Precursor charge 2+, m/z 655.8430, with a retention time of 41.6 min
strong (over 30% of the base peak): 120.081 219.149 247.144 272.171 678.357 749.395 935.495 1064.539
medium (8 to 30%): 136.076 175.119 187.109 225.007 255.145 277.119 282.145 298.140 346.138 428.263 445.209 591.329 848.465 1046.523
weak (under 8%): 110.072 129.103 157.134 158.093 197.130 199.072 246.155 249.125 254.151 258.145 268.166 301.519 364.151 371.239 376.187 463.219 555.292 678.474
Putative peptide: VFESVASYGVPR, high, 99%
Modified residues: none
Molecular formula: C60H91N15O18
Calculated monoisotopic mass: 1309.6667 Da
Error: +3.7 ppm
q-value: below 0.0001
Measured neutral mass: 1309.671 Da
Residues the ladder does not order: V1-F2
Fragment matches: imm(F) (120.08), a2 (219.15), y7 (749.40), y9 (935.50), y10 (1064.54), b2 (247.14), y6 (678.36), y2 (272.17), y8 (848.47), y2-NH3 (255.15), y1 (175.12), y4 (428.26), int FE (277.12), y5 (591.33), int FES-H2O (346.14), b4-H2O (445.21), y10-H2O (1046.52), imm(Y) (136.08), int SV (187.11), int FE-CO (249.13), int GVP (254.15), b3 (376.19), int FES (364.15), int SVA (258.15), y3 (371.24), int VP (197.13), b4 (463.22), y1-NH3 (158.09)

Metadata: Source organism: Streptomyces peucetius subsp. caesius. The proteins were cleaved with trypsin. Fragment spectra were generated by HCD and measured on Q Exactive HF.